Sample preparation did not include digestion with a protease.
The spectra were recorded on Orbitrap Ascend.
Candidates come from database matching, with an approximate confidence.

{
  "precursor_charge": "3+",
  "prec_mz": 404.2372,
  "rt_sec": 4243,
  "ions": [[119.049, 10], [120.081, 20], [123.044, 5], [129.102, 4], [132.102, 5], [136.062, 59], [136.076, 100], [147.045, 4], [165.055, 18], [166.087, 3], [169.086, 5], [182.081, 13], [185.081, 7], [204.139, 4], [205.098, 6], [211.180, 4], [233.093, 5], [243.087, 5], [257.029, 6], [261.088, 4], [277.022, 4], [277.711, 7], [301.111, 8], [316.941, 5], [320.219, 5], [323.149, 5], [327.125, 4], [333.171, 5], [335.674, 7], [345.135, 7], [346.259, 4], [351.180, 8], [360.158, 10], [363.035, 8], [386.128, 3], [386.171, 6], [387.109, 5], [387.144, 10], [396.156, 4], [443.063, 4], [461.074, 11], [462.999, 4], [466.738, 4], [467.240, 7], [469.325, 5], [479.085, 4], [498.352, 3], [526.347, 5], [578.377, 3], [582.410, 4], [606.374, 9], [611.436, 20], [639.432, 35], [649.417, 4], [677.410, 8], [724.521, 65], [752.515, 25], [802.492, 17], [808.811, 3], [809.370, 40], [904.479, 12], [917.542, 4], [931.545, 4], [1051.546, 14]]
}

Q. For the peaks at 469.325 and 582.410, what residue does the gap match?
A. A residue mass of 113.084, that of leucine or isoleucine (L/I), matches the observed gap of 113.085.

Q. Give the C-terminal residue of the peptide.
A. Tyrosine (Y).

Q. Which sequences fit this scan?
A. RKAIIGLYNY [firm]

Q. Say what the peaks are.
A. 136.076 [imm Y], 182.081 [y1], 320.219 [b6(2+)], 469.325 [b4], 582.410 [b5], 611.436 [a6], 639.432 [b6], 724.521 [a7], 752.515 [b7]

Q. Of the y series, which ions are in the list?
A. y1.